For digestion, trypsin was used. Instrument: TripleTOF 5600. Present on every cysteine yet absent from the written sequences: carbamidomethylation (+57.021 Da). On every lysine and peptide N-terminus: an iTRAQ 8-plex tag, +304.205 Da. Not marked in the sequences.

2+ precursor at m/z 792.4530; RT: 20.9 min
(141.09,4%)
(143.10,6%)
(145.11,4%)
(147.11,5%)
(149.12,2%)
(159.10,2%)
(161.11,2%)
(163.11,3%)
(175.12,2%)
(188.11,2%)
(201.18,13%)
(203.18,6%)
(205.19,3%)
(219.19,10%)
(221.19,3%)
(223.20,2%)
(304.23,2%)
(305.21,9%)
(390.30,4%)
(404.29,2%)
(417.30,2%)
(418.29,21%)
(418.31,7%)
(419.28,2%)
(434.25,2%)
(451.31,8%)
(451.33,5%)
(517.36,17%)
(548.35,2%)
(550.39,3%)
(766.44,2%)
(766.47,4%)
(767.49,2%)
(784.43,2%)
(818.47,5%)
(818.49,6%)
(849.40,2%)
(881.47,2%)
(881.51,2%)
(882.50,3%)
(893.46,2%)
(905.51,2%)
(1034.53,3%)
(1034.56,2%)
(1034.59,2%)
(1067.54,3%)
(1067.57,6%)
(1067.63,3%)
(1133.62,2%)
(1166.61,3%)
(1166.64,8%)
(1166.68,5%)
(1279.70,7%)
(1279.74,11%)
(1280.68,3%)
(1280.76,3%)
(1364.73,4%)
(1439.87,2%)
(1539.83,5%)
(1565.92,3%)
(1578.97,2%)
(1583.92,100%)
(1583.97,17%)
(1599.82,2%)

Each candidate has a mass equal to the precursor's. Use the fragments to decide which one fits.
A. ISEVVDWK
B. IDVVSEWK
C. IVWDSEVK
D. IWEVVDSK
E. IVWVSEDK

C

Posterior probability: 0.99
Matched peaks:
| m/z | ion |
|---|---|
| 451.33 | y1 +K |
| 550.39 | y2 +V |
| 766.47 | y4 +SE |
| 1067.57 | y6 +WD |
| 1166.64 | y7 +V |
| 418.29 | b1 +I |
| 517.36 | b2 +V |
| 818.47 | b4 +WD |
| 905.51 | b5 +S |
| 1034.56 | b6 +E |
| 1133.62 | b7 +V |
| 390.30 | a1 |
| 1583.92 | precursor |
| 305.21 | tag ion |